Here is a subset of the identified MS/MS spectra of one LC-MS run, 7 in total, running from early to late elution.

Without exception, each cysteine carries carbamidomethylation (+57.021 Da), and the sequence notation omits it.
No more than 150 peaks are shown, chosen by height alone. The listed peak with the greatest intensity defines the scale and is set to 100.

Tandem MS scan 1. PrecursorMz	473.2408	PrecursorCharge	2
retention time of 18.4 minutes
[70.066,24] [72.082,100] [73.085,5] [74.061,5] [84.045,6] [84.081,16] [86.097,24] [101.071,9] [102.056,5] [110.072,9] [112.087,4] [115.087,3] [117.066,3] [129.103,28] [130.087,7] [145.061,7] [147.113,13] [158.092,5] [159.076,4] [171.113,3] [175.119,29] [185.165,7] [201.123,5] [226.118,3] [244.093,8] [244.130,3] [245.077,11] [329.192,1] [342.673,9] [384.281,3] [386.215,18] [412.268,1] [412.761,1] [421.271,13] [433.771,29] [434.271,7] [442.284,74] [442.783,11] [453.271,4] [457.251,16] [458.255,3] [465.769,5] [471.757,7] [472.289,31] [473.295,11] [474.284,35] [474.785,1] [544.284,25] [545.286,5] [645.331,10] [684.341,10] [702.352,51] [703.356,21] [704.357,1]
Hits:
1. SGVGTSAGPGR, 99%
Calculated mass: 944.4676 Da
Error: -0.5 ppm
Bonds covered: 8 of 10
Neutral mass: 944.467 Da
Order taken from the database: S1-G2, P9-G10
Labelled peaks: 70.066: imm P, 72.082: imm V, 73.085: imm V M+1, 74.061: imm T, 112.087: imm R-NH3, 117.066: a2, 145.061: b2, 158.092: y1-NH3, 159.076: internal GT, 175.119: y1, 226.118: b3-H2O, 244.130: b3, 329.192: y3, 342.673: y8-H2O^2+, 386.215: y4, 457.251: y5, 458.255: y5 M+1, 544.284: y6, 545.286: y6 M+1, 645.331: y7, 684.341: y8-H2O, 702.352: y8, 703.356: y8 M+1, 704.357: y8 M+2

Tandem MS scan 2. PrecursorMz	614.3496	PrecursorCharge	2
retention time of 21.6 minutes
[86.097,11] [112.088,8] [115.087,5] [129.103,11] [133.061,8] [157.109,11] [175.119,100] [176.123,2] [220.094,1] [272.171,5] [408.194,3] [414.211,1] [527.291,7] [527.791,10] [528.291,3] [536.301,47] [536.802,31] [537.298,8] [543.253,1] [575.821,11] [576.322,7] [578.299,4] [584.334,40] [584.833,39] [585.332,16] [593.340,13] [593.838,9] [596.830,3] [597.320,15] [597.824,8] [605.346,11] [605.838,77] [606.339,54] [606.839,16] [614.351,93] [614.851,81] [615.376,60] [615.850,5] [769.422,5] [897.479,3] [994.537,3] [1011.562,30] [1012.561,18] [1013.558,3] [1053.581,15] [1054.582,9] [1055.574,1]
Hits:
1. RQEELLQRR, 99%
Calculated mass: 1226.6844 Da
Error: +0.2 ppm
Bonds covered: 6 of 8
Neutral mass: 1226.685 Da
Order taken from the database: Q2-E3
Labelled peaks: 86.097: imm L/I, 112.088: imm R-NH3, 157.109: y1-H2O, 175.119: y1, 176.123: y1 M+1, 414.211: b3, 527.291: b8^2+, 527.791: y8-NH3^2+, 528.291: y8-NH3^2+ M+1, 536.301: y8^2+, 536.802: y8^2+ M+1, 543.253: b4, 605.346: precursor-H2O^2+, 605.838: precursor-NH3^2+, 606.339: precursor-NH3^2+ M+1, 606.839: precursor-NH3^2+ M+2, 614.351: precursor^2+, 614.851: precursor^2+ M+1, 769.422: b6, 897.479: b7, 1053.581: b8, 1054.582: b8 M+1

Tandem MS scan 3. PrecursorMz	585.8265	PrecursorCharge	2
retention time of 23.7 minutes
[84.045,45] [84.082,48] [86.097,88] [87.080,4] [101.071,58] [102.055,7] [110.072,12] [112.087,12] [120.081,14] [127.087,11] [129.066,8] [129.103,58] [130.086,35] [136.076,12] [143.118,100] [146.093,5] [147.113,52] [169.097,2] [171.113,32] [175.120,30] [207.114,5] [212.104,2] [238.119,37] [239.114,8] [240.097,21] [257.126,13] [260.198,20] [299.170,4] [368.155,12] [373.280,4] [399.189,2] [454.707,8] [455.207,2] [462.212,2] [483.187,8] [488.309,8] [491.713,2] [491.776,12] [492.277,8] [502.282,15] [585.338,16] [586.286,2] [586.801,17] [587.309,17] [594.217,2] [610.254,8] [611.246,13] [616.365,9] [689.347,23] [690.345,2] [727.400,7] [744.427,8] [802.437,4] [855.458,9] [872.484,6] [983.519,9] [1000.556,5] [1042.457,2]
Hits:
1. AVQQQQDIIK, 99%
Calculated mass: 1169.6404 Da
Error: -1.7 ppm
Bonds covered: 8 of 9
Neutral mass: 1169.638 Da
Order taken from the database: A1-V2
Labelled peaks: 84.045: imm Q-NH3, 84.082: imm K-NH3, 86.097: imm L/I, 101.071: imm Q, 129.103: y1-H2O, 130.086: y1-NH3, 143.118: a2, 147.113: y1, 171.113: b2, 257.126: internal QQ, 260.198: y2, 299.170: b3, 373.280: y3, 488.309: y4, 616.365: y5, 727.400: y6-NH3, 744.427: y6, 855.458: y7-NH3, 872.484: y7, 983.519: y8-NH3

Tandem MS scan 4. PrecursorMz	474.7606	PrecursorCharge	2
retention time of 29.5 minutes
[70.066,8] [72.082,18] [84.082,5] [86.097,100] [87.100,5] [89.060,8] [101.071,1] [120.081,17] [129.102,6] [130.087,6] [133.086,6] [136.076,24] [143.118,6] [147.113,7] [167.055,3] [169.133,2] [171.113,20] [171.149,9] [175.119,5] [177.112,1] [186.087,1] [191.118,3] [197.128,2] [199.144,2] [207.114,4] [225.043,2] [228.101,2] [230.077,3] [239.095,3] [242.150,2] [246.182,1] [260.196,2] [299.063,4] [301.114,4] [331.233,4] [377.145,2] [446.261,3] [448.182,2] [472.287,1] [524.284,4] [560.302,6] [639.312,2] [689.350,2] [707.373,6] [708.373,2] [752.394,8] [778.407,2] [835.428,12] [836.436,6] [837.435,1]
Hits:
1. LGAFNDALK, 99%
Calculated mass: 947.5076 Da
Error: -1.0 ppm
Bonds covered: 8 of 8
Neutral mass: 947.507 Da
Order taken from the database: none
Labelled peaks: 84.082: imm K-NH3, 86.097: imm L/I, 87.100: imm L/I M+1, 120.081: imm F, 129.102: y1-H2O, 130.087: y1-NH3, 143.118: a2, 147.113: y1, 171.113: b2, 230.077: internal ND, 242.150: b3, 260.196: y2, 301.114: internal NDA, 331.233: y3, 377.145: internal FND, 446.261: y4, 448.182: internal AFND, 560.302: y5, 707.373: y6, 708.373: y6 M+1, 778.407: y7, 835.428: y8, 836.436: y8 M+1, 837.435: y8 M+2

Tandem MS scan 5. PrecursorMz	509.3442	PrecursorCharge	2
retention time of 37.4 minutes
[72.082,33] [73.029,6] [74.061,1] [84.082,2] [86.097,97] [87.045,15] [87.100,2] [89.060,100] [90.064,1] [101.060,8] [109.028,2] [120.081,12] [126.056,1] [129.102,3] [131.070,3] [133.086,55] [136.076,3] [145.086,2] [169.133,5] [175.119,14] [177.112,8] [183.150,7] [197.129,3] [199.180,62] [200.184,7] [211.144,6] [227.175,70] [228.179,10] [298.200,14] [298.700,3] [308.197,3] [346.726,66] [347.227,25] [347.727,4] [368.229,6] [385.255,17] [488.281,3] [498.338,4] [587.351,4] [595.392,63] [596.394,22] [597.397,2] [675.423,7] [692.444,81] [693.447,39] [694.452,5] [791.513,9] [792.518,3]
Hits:
1. LLVPPLPLR, 99%
Calculated mass: 1016.6746 Da
Error: -0.8 ppm
Bonds covered: 6 of 8
Neutral mass: 1016.674 Da
Order taken from the database: P7-L8
Labelled peaks: 72.082: imm V, 86.097: imm L/I, 87.100: imm L/I M+1, 169.133: internal VP-CO, 175.119: y1, 183.150: internal PL-CO, 197.129: internal VP, 199.180: a2, 200.184: a2 M+1, 211.144: internal PL, 227.175: b2, 228.179: b2 M+1, 298.200: y5^2+, 298.700: y5^2+ M+1, 308.197: internal PPL, 346.726: y6^2+, 347.227: y6^2+ M+1, 347.727: y6^2+ M+2, 368.229: y3-NH3, 385.255: y3, 498.338: y4, 595.392: y5, 596.394: y5 M+1, 597.397: y5 M+2, 675.423: y6-NH3, 692.444: y6, 693.447: y6 M+1, 694.452: y6 M+2, 791.513: y7, 792.518: y7 M+1

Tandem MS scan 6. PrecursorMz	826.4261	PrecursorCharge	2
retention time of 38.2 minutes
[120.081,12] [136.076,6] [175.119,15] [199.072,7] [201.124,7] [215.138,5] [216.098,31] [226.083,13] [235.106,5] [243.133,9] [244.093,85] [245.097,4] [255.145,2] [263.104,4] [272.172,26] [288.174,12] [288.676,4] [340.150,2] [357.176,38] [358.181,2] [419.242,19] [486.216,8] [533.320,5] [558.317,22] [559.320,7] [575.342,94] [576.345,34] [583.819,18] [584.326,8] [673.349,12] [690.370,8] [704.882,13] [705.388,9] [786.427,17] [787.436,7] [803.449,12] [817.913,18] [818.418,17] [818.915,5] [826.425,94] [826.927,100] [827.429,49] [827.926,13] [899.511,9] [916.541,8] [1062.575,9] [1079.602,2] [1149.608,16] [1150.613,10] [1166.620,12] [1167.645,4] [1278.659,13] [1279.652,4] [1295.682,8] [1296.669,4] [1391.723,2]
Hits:
1. NELESYILDFRPR, 99%
Calculated mass: 1650.8366 Da
Error: +0.7 ppm
Bonds covered: 10 of 12
Neutral mass: 1650.838 Da
Order taken from the database: N1-E2, F10-R11
Labelled peaks: 120.081: imm F, 136.076: imm Y, 175.119: y1, 215.138: internal EL-CO, 216.098: a2, 226.083: b2-H2O, 235.106: internal DF-CO, 243.133: internal EL, 244.093: b2, 245.097: b2 M+1, 255.145: y2-NH3, 263.104: internal DF, 272.172: y2, 340.150: b3-NH3, 357.176: b3, 358.181: b3 M+1, 486.216: b4, 558.317: y4-NH3, 559.320: y4-NH3 M+1, 575.342: y4, 576.345: y4 M+1, 583.819: y9^2+, 584.326: y9^2+ M+1, 673.349: y5-NH3, 690.370: y5, 704.882: y11^2+, 705.388: y11^2+ M+1, 786.427: y6-NH3, 787.436: y6-NH3 M+1, 803.449: y6, 817.913: precursor-NH3^2+, 818.418: precursor-NH3^2+ M+1, 818.915: precursor-NH3^2+ M+2, 826.425: precursor^2+, 826.927: precursor^2+ M+1, 827.429: precursor^2+ M+2, 827.926: precursor^2+ M+3, 899.511: y7-NH3, 916.541: y7, 1062.575: y8-NH3, 1079.602: y8, 1149.608: y9-NH3, 1150.613: y9-NH3 M+1, 1166.620: y9, 1278.659: y10-NH3, 1279.652: y10-NH3 M+1, 1295.682: y10, 1391.723: y11-NH3

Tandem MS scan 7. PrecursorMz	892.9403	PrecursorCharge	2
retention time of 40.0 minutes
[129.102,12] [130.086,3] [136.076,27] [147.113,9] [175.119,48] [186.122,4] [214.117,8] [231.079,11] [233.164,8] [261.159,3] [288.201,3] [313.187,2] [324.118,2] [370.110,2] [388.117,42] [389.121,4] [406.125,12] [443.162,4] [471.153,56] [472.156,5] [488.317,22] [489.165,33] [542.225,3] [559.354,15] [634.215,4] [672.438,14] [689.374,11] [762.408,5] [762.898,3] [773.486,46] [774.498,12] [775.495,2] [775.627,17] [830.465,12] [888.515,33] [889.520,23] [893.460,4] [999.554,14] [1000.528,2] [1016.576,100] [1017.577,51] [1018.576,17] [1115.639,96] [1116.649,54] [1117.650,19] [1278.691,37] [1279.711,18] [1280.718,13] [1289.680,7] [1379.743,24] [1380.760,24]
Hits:
1. EEM[Oxidation]TYVQDTLASLLR, 99%
Calculated mass: 1783.8662 Da
Error: -0.1 ppm
Bonds covered: 11 of 14
Neutral mass: 1783.866 Da
Order taken from the database: E1-M3, S12-L13
Labelled peaks: 136.076: imm Y, 175.119: y1, 288.201: y2, 388.117: b3-H2O, 389.121: b3-H2O M+1, 406.125: b3, 488.317: y4, 489.165: b4-H2O, 559.354: y5, 672.438: y6, 773.486: y7, 888.515: y8, 889.520: y8 M+1, 999.554: y9-NH3, 1016.576: y9, 1017.577: y9 M+1, 1018.576: y9 M+2, 1115.639: y10, 1116.649: y10 M+1, 1117.650: y10 M+2, 1278.691: y11, 1379.743: y12

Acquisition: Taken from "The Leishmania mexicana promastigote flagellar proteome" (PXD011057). The sample under study is from Leishmania mexicana MHOM/GT/2001/U1103. The study defines the protein composition of the Leishmania mexicana promastigote flagellum. Promastigotes were deflagellated by calcium shock and mechanical shearing; isolated flagella and deflagellated cell bodies were each split into detergent-soluble and detergent-insoluble fractions, and the four fractions were compared by label-free spectral index quantitation (SINQ) to find proteins enriched in each. Experimental condition: run type: fraction series; time: promastigote stage; material: deflagellated cell bodies; extract: detergent-soluble (1% octylglucoside supernatant); fraction: gel slice 3. Digestion protease: trypsin. Recorded on Q Exactive.